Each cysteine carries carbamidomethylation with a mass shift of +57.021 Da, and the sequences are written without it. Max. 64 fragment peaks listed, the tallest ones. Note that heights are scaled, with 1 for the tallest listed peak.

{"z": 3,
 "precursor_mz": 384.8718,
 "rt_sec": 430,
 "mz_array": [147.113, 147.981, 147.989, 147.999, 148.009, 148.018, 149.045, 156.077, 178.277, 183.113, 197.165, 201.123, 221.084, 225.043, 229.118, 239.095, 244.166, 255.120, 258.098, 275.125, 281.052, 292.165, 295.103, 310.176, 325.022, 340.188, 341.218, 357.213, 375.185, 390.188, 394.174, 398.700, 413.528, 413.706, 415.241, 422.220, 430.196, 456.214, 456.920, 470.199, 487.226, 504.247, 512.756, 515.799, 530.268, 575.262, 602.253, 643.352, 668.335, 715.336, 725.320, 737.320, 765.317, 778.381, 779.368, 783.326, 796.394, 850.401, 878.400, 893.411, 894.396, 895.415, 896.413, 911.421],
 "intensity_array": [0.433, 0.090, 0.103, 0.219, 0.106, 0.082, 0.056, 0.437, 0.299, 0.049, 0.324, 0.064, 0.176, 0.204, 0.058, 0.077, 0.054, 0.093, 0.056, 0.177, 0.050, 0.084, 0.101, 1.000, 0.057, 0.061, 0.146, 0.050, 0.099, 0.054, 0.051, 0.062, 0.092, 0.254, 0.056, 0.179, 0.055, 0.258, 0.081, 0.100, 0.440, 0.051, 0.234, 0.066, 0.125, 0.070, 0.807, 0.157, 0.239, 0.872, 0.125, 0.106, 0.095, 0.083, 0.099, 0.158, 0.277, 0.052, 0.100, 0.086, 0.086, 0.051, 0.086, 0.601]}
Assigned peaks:
147.113 → y1 +K
310.176 → y2 +Y
668.335 → y5 +SRD
796.394 → y6 +Q
398.700 → y6++
911.421 → y7 +D
456.214 → y7++
512.756 → y8++ +I
357.213 → b3 +KID
422.220 → b7++
292.165 → y2-H2O
778.381 → y6-H2O
779.368 → y6-NH3
390.188 → y6-NH3++
893.411 → y7-H2O
894.396 → y7-NH3
504.247 → y8-NH3++
340.188 → b3-NH3
413.706 → b7-NH3++
487.226 → int(DQSR)
Best match: KIDQSRDYK
Conf.: very strong, 99%
Modified residues: none
Chemical formula: C49H81N15O17
Calculated mass: 1151.5935 Da
Precursor mass error: +0.1 ppm
Explained intensity: 42%
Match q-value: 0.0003
From protein: Chromodomain-helicase-DNA-binding protein 9 (CHD9, Q3L8U1)
Position in protein: 847-855
Taxon: Homo sapiens

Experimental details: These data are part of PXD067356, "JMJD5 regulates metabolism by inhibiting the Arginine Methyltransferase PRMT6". Species listed for the study: Homo sapiens and Mus musculus. The study asks how the dioxygenase JMJD5 acts on its targets and identifies arginine hydroxylation of ISY1, which then inhibits PRMT6. These runs analyse ISY1 in the presence of wild-type or catalytically dead JMJD5, in triplicate, presumably to detect the JMJD5-dependent hydroxylation. The sample: genotype: JMJD5 catalytically dead mutant. The protease here was trypsin. Tandem mass spectra were obtained on Orbitrap Fusion Lumos by means of HCD fragmentation.